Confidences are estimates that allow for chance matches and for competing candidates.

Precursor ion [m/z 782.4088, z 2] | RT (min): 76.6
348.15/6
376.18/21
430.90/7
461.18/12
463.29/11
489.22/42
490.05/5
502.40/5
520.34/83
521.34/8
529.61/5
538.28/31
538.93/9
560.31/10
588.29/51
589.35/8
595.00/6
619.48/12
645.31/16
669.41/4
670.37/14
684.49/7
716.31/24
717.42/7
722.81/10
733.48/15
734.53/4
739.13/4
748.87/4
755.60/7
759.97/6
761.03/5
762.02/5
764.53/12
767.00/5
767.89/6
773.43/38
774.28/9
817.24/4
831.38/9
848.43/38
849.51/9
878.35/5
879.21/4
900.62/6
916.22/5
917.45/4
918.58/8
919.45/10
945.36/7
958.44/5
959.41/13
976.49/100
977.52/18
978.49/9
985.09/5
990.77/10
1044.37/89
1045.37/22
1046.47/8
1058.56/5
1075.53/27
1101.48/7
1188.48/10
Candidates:
* C[+125.0477]FIVGADNVGSK[+229.1629] [0.99]
PTMs: N-ethylmaleimide on C1 and a TMT 6/10/11-plex tag on K12
Formula: C66[13C]4H111N16[15N]O21S
Explained intensity: 80%
Protein: Large ribosomal subunit protein uL10 (Rplp0, P14869)
Position in protein: 27-38
Measured neutral mass: 1562.803 Da
Order not fixed by the main ion series: C1-F2
Explained peaks:
348.15	a2
376.18	b2 or y1
461.18	a3
463.29	y2
489.22	b3
490.05	b3 iso1
520.34	y3
521.34	y3 iso1
538.28	y9 2+
560.31	a4
588.29	b4
589.35	b4 iso1
595.00	y10 2+
619.48	y4
645.31	b5
716.31	b6
717.42	b6 iso1
733.48	y5
734.53	y5 iso1
773.43	p-H2O 2+
831.38	b7
848.43	y6
849.51	y6 iso1
919.45	y7
945.36	b8
958.44	y8-H2O
959.41	y8-NH3
976.49	y8
977.52	y8 iso1
1044.37	b9
1045.37	b9 iso1
1058.56	y9-NH3
1075.53	y9
1101.48	b10
1188.48	b11

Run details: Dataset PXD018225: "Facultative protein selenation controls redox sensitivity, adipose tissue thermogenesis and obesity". Source species: Mus musculus. The proteins were cleaved with trypsin. Spectra from LTQ Orbitrap Velos, fragmentation method CID. Fragments were measured at unit resolution, so match them within 0.5 m/z.